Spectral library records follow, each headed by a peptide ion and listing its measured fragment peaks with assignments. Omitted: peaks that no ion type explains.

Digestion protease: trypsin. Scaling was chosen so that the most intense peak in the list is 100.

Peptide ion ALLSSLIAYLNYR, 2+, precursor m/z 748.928
```
136.076 , 33 imm. Y
157.134 , 45 a2
175.119 , 7 y1
185.129 , 35 b2
201.124 , 11 int. LS
298.213 , 20 b3
367.235 , 13 b4-H2O
452.226 , 5 y3
454.264 , 6 b5-H2O
472.276 , 5 b5
567.354 , 7 b6-H2O
585.370 , 6 b6
728.371 , 30 y5
799.406 , 100 y6
912.495 , 94 y7
1025.575 , 12 y8
1112.595 , 34 y9
1199.648 , 46 y10
1312.713 , 6 y11
```
P(correct): 0.99

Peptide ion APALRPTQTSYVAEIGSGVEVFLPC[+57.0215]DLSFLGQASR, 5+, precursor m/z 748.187
```
258.091 , 5 int. PC[+57.0215]
262.151 , 4 y2
276.065 , 1 int. C[+57.0215]D
300.156 , 1 int. VAE
333.187 , 5 y3
373.118 , 30 int. PC[+57.0215]D
376.187 , 4 int. EVF
461.248 , 5 y4
486.202 , 14 int. LPC[+57.0215]D
489.270 , 1 int. EVFL
501.241 , 1 y5-NH3
503.284 , 1 b10-H2O^2
509.322 , 2 b5
518.269 , 73 y5
573.236 , 3 int. PC[+57.0215]DLS
614.322 , 1 y6-NH3
631.353 , 33 y6
666.825 , 3 y12-H2O^2
720.304 , 1 int. PC[+57.0215]DLSF
732.375 , 5 y13^2
778.422 , 23 y7
865.453 , 45 y8
891.454 , 2 b18-H2O^2
900.483 , 1 b18^2
936.528 , 1 b9
978.543 , 5 y9
989.496 , 1 y18-NH3^2
1014.517 , 2 b20^2
1023.560 , 7 b10
1064.066 , 3 b21^2
1093.558 , 8 y10
1168.616 , 8 b11-H2O
1186.625 , 16 b11
1253.590 , 5 y11
1285.695 , 21 b12
1350.651 , 100 y12
1356.724 , 14 b13
1485.773 , 47 b14
1598.847 , 4 b15
1655.883 , 5 b16
1782.920 , 4 b18-NH3
```
P(correct): 0.99

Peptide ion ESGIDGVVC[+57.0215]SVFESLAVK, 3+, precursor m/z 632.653
```
133.044 , 3 imm. C(cam)
147.113 , 5 y1
159.113 , 2 y3^2
173.128 , 39 int. SL-CO
201.123 , 4 int. SL
246.181 , 2 y2
258.145 , 6 int. SGI
272.125 , 4 int. DGV
277.119 , 3 int. FE
286.141 , 7 int. GID
317.219 , 5 y3
369.175 , 6 b4-H2O
517.336 , 19 y5
541.224 , 5 b6-H2O
640.295 , 14 b7-H2O
646.378 , 12 y6
658.308 , 19 b7
757.370 , 5 b8
793.447 , 100 y7
892.515 , 9 y8
979.553 , 31 y9
1139.572 , 19 y10
```
P(correct): 0.99

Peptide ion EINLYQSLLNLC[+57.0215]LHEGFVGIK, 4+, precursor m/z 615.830
```
173.129 , 10 int. SL-CO
183.114 , 6 int. SL-H2O
200.140 , 23 int. IN-CO
201.123 , 4 int. SL
215.140 , 19 a2
225.124 , 4 b2-H2O
228.134 , 29 int. IN
243.134 , 2 b2
292.128 , 2 int. YQ
317.218 , 14 y3
339.166 , 72 b3-H2O
341.219 , 14 int. INL
357.179 , 23 b3
391.197 , 4 int. NLY
416.286 , 14 y4
442.268 , 4 a4
452.251 , 31 b4-H2O
470.259 , 25 b4
605.330 , 3 a5
620.374 , 18 y6
633.327 , 12 b5
685.351 , 5 y12-NH3^2
749.424 , 20 y7
830.403 , 11 b7-H2O
848.412 , 3 b7
850.461 , 10 y15^2
886.477 , 64 y8
999.563 , 25 y9
1159.594 , 20 y10
1272.678 , 22 y11
1386.719 , 79 y12
1499.802 , 100 y13
```
P(correct): 0.99

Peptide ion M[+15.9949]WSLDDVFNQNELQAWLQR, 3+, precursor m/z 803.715
```
175.119 , 15 y1
201.124 , 10 int. SL
262.121 , 19 int. FN
303.177 , 23 y2
334.123 , 65 b2
416.263 , 47 y3
602.343 , 79 y4
673.379 , 91 y5
801.443 , 100 y6
863.359 , 16 b7
914.525 , 85 y7
1043.574 , 27 y8
1157.601 , 20 y9
```
P(correct): 0.98